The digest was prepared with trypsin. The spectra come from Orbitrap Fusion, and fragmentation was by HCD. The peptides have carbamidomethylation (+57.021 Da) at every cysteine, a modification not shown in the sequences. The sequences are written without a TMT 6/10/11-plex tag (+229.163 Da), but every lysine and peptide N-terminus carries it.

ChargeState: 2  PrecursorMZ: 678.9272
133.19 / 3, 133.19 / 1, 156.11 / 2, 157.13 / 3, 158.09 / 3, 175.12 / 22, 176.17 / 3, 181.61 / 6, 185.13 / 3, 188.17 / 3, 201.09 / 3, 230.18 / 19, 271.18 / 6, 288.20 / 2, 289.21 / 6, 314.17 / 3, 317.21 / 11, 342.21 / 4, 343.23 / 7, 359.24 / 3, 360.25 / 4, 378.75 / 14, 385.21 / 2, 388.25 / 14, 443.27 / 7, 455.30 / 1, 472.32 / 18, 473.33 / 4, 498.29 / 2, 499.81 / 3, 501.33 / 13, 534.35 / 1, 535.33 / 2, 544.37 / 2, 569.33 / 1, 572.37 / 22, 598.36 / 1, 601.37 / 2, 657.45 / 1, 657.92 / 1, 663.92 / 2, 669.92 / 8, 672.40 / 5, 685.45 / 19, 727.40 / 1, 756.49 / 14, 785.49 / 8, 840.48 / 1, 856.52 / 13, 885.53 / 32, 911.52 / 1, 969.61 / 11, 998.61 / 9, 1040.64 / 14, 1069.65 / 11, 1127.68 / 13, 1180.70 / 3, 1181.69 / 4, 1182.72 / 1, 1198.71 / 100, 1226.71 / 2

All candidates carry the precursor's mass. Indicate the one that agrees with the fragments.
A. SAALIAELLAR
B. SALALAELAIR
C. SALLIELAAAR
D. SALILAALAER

SALALAELAIR, labeled B. Matched ions (b and y): 16 for A, 20 for B, 8 for C and 8 for D.

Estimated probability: 99%
Annotation: y1 at 175.12, y2 at 288.20, y3 at 359.24, y4 at 472.32, y5 at 601.37, y6 at 672.40, y7 at 785.49, y8 at 856.52, y9 at 969.61, y10 at 1040.64, b1 at 317.21, b2 at 388.25, b3 at 501.33, b4 at 572.37, b5 at 685.45, b6 at 756.49, b7 at 885.53, b8 at 998.61, b9 at 1069.65, b10 at 1182.72, y1-NH3 at 158.09, y2-NH3 at 271.18, y3-NH3 at 342.21, y4-NH3 at 455.30, a2 at 360.25, a3 at 473.33, parent-H2O 2+ at 669.92, AL-CO internal at 157.13, AL internal at 185.13, AE internal at 201.09, LAE internal at 314.17, ALAE internal at 385.21